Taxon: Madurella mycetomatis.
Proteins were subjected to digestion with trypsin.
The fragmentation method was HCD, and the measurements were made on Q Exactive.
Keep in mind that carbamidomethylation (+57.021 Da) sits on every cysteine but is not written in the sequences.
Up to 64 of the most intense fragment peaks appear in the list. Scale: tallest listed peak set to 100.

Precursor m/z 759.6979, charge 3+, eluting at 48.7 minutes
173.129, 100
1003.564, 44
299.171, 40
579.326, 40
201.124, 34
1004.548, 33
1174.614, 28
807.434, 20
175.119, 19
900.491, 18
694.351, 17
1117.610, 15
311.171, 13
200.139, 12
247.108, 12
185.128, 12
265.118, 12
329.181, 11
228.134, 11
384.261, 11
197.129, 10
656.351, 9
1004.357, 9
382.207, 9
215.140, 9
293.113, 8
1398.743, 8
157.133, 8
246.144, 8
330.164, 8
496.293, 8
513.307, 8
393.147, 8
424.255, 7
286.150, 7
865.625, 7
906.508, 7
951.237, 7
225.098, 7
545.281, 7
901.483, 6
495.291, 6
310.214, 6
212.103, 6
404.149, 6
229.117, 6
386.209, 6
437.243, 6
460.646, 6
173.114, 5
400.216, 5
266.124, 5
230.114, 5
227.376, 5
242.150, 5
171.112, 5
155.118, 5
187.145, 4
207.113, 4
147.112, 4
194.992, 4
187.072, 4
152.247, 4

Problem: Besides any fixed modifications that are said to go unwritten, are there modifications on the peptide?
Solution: Modifications to report: none.

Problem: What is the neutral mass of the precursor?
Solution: Computed: 2276.072 Da. Method: (m/z − 1.00728) × 3.

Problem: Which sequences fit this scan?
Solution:
* TVEYEAGESHGNPVIDYLQR (prob. 0.99)

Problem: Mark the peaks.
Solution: y1 at 175.119, y4 at 579.326, y5 at 694.351, y6 at 807.434, y7 at 906.508, y8 at 1003.564, y9 at 1117.610, y10 at 1174.614, y11²⁺ at 656.351, b2 at 201.124, b3 at 330.164, y2-NH3 at 286.150, a2 at 173.129, internal-GE at 187.072, internal-PV at 197.129, internal-NP at 212.103, internal-SH at 225.098, internal-VE at 229.117, internal-LQ at 242.150, internal-EY-CO at 265.118, internal-EY at 293.113, internal-PVI at 310.214, internal-NPV at 311.171, internal-NPVI at 424.255

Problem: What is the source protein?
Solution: Fatty acid synthase subunit beta (MMYC01_208574, A0A175W241), residues 1524 to 1543.

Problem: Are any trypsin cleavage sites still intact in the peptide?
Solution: The peptide contains none.

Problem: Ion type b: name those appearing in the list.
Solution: b2 and b3.

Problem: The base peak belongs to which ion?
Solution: The peak at m/z 173.129 is a2: the first 2 residues (TV), charge 1+, minus CO.